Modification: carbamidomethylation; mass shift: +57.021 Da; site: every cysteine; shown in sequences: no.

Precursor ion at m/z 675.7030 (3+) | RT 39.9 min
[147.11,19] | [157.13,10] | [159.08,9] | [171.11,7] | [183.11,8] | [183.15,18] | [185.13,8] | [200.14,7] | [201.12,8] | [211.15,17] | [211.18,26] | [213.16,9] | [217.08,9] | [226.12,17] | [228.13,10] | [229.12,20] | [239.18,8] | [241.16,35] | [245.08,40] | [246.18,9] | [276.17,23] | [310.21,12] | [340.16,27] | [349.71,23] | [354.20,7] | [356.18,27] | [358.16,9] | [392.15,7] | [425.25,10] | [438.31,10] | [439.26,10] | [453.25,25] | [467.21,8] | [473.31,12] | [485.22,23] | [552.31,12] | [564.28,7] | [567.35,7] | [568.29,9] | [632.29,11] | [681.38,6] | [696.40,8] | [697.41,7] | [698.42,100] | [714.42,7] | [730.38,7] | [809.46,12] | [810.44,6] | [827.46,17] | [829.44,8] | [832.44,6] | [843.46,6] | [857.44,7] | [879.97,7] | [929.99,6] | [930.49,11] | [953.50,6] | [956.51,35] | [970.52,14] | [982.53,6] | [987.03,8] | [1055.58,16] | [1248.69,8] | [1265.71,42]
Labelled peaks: 147.11 is y1; 246.18 is y2; 473.31 is y4; 698.42 is y6; 349.71 is y6++; 827.46 is y7; 956.51 is y8; 1055.58 is y9; 1265.71 is y11; 697.41 is y12++; 241.16 is b2; 356.18 is b3; 485.22 is b4; 857.44 is b7; 970.52 is b8; 809.46 is y7-H2O; 810.44 is y7-NH3; 1248.69 is y11-NH3; 467.21 is b4-H2O; 953.50 is b8-NH3; 213.16 is a2; 829.44 is a7; 183.15 is int PL-CO; 200.14 is int NL-CO; 201.12 is int LD-CO; 211.15 is int PL; 217.08 is int DE-CO; 226.12 is int PQ; 228.13 is int NL; 229.12 is int LD; 245.08 is int DE; 276.17 is int FK; 310.21 is int PLV; 340.16 is int PQN; 358.16 is int LDE; 392.15 is int DEF; 438.31 is int KPLV; 439.26 is int PLVE; 453.25 is int PQNL; 552.31 is int PQNLV
Best candidate: [+27.9949]-VLDEFKPLVEEPQNLVK - 0.85
PTMs: formylation on the N-terminus
Molecular formula: C93H149N21O29
Precursor error: +2.1 ppm
Bonds covered: 13 of 16
Order not shown by the fragments: V1-L2, P12-Q13, N14-L15

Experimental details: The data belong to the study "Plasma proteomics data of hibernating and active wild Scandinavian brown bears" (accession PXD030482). The sample was taken from Ursus arctos arctos. Plasma proteomics of wild subadult Scandinavian brown bears sampled during hibernation (winter) and in the active state (summer). Paired winter and summer samples from the same bears allow identification of proteins linked to hibernation physiology. Conditions of this sample: material: blood plasma (EDTA); extract: 50K MWCO filter permeate. The digesting enzyme was trypsin. Mass spectrometer: Q Exactive HF. Fragmentation method: HCD.